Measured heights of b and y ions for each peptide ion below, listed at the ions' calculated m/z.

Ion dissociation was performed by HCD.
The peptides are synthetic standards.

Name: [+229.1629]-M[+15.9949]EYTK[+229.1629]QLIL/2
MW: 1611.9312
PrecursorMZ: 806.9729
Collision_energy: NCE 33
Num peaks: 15
245.1860 30 y2
377.2056 110 b1
486.3286 20 y4
506.2482 100 b2
564.3122 110 b5^2
618.8737 10 y8^2
628.3415 430 b6^2
669.3115 40 b3
684.8835 999 b7^2
741.4255 969 b8^2
770.3592 40 b4
843.5865 100 y5
944.6342 80 y6
1107.6975 100 y7
1236.7401 90 y8

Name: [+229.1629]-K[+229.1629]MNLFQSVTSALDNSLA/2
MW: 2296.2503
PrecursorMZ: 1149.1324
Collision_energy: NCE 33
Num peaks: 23
203.1390 51 y2
290.1711 38 y3
404.2140 25 y4
587.4281 278 b1
703.9152 746 b8^2
718.4686 139 b2
754.4390 999 b9^2
797.9550 594 b10^2
832.5115 228 b3
833.4736 759 b11^2
890.0156 341 b12^2
945.5956 291 b4
947.5291 948 b13^2
1004.5505 379 b14^2
1048.0665 367 b15^2
1092.6639 303 b5
1104.6085 63 b16^2
1220.7225 367 b6
1307.7546 266 b7
1406.8230 291 b8
1507.8707 101 b9
1594.9027 63 b10
1665.9398 51 b11

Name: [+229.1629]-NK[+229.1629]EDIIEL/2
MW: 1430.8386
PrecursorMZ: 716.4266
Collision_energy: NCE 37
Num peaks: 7
344.2131 20 b1
473.2739 999 b4^2
529.8160 280 b5^2
586.3580 190 b6^2
650.8793 140 b7^2
945.5406 40 b4
1058.6246 20 b5

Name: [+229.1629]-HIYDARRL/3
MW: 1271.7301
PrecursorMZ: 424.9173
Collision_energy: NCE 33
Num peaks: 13
132.1019 40 y1
184.1182 20 b1^2
240.6602 10 b2^2
258.1743 999 y4^2
288.2030 20 y2
367.2291 220 b1
379.7054 10 b4^2
397.2194 10 y6^2
453.7614 20 y7^2
480.3132 120 b2
493.2745 10 b6^2
643.3765 20 b3
758.4034 310 b4

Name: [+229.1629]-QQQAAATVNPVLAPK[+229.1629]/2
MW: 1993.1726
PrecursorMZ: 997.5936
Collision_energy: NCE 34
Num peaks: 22
358.2288 110 b1
376.2757 120 y1
473.3285 999 y2
486.2874 90 b2
544.3656 300 y3
614.3459 120 b3
657.4497 110 y4
685.3831 140 b4
756.4202 150 b5
827.4573 150 b6
853.5709 120 y6
928.5049 120 b7
967.6138 50 y7
1027.5734 100 b8
1066.6823 10 y8
1141.6163 170 b9
1167.7299 20 y9
1238.7670 10 y10
1309.8041 20 y11
1337.7374 30 b11
1450.8215 30 b12
1521.8586 30 b13

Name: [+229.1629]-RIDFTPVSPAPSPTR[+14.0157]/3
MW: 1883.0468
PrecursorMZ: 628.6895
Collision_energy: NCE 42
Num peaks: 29
189.1346 210 y1
193.6393 70 b1^2
286.1635 110 y5^2
307.6948 999 b3^2
370.2085 70 y7^2
381.2290 90 b4^2
386.2713 70 b1
387.2350 160 y3
431.7528 180 b5^2
474.2671 120 y4
480.2792 190 b6^2
499.3554 10 b2
529.8134 130 b7^2
571.3198 549 y5
573.3295 90 b8^2
614.3823 180 b3
621.8558 20 b9^2
642.3569 150 y6
657.3744 10 b10^2
739.4097 300 y7
761.4507 50 b4
826.4418 180 y8
862.4984 60 b5
925.5101 40 y9
959.5512 10 b6
1022.5629 40 y10
1058.6196 20 b7
1145.6516 10 b8
1270.6790 10 y12

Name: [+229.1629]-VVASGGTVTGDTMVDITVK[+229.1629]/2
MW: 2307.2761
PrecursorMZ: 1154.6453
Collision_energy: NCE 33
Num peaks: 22
329.2386 969 b1
376.2757 999 y1
428.3070 719 b2
475.3441 350 y2
499.3441 599 b3
576.3918 669 y3
586.3762 380 b4
643.3976 250 b5
689.4759 979 y4
700.4191 180 b6
801.4668 480 b7
804.5028 430 y5
900.5352 380 b8
1001.5829 340 b9
1034.6117 130 y7
1135.6594 440 y8
1173.6312 380 b11
1307.7078 350 y10
1405.7195 160 b13
1408.7555 330 y11
1504.7878 130 b14
1619.8148 200 b15

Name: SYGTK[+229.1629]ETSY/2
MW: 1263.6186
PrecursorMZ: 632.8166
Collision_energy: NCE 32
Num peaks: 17
182.0812 220 y1
251.1026 290 b2
269.1132 350 y2
308.1241 100 b3
370.1609 40 y3
409.1718 20 b4
498.7636 90 b7^2
507.7689 50 y7^2
542.2796 20 b8^2
589.3005 30 y8^2
766.4297 200 b5
856.4614 250 y5
895.4723 310 b6
957.5090 150 y6
996.5200 310 b7
1014.5305 999 y7
1083.5520 30 b8

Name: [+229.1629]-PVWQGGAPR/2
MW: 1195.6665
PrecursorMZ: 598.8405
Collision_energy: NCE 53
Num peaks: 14
175.1190 937 y1
229.1295 47 y5^2
272.1717 500 y2
327.2230 94 b1
343.2088 78 y3
400.2303 109 y4
426.2914 999 b2
457.2518 156 y5
585.3104 62 y6
612.3707 219 b3
740.4293 109 b4
771.3896 62 y7
797.4507 62 b5
854.4722 78 b6

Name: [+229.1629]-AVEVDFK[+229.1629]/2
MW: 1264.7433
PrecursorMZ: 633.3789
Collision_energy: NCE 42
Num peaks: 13
301.2073 999 b1
369.2234 40 y4^2
376.2757 360 y1
400.2757 470 b2
523.3442 949 y2
529.3184 799 b3
628.3867 160 b4
638.3711 220 y3
737.4395 130 y4
743.4137 539 b5
866.4821 100 y5
890.4821 50 b6
965.5505 80 y6

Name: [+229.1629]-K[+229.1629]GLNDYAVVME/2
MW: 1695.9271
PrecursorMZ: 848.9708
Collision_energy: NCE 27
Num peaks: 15
148.0604 20 y1
279.1009 110 y2
378.1693 30 y3
493.8054 240 b5^2
575.3370 120 b6^2
587.4281 20 b1
610.8556 549 b7^2
660.3898 999 b8^2
709.9240 859 b9^2
775.4443 170 b10^2
986.6035 30 b5
1149.6669 20 b6
1220.7040 40 b7
1319.7723 40 b8
1418.8408 20 b9

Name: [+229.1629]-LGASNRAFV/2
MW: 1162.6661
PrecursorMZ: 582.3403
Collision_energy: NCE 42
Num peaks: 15
118.0863 70 y1
265.1547 340 y2
343.2543 480 b1
400.2757 440 b2
414.7481 799 b6^2
450.2667 170 b7^2
471.3128 999 b3
492.2929 110 y4
523.8008 140 b8^2
558.3448 669 b4
606.3358 80 y5
672.3878 440 b5
693.3679 120 y6
764.4050 140 y7
821.4265 819 y8

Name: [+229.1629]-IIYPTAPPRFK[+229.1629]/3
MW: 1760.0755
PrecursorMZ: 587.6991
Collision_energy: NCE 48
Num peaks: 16
343.2543 999 b1
376.2757 260 y1
437.2790 60 y5^2
456.3383 789 b2
523.3442 290 y2
571.8478 30 y8^2
619.4017 470 b3
653.3795 30 y9^2
716.4544 60 b4
776.4980 40 y4
817.5021 40 b5
873.5508 90 y5
944.5879 40 y6
1045.6356 40 y7
1142.6884 90 y8
1305.7517 30 y9

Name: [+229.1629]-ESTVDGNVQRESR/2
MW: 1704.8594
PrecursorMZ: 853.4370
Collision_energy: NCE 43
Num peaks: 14
175.1190 999 y1
262.1510 360 y2
359.2128 480 b1
391.1936 150 y3
446.2448 320 b2
473.2467 170 y8^2
547.2947 480 y4
646.3609 170 b4
761.3879 440 b5
766.3811 50 b12^2
818.4093 180 b6
932.4523 310 b7
945.4861 140 y8
1031.5206 100 b8